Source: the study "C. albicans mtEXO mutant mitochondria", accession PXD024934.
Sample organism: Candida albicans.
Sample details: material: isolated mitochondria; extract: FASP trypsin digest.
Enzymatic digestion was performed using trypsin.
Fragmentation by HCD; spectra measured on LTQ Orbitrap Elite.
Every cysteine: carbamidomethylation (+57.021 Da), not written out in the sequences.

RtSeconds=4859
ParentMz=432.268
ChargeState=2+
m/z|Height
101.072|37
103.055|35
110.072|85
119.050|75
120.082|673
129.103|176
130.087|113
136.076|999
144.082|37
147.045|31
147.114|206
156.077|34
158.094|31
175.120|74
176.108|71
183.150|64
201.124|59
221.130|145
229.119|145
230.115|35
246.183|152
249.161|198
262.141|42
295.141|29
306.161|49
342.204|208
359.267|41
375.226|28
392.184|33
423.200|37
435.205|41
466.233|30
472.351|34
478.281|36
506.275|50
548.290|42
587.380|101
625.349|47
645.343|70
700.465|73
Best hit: YLDIIVK, 65%; or YLDLIVK, 35%
The sequence fits with Ile and with Leu.
Peak assignments under the best match: 147.114 y1 | 246.183 y2 | 359.267 y3 | 472.351 y4 | 587.380 y5 | 700.465 y6 | 392.184 b3 | 129.103 y1-H2O | 130.087 y1-NH3 | 249.161 a2 | 201.124 int(LD-CO) | 229.119 int(LD) | 342.204 int(LDI) | 136.076 Y immonium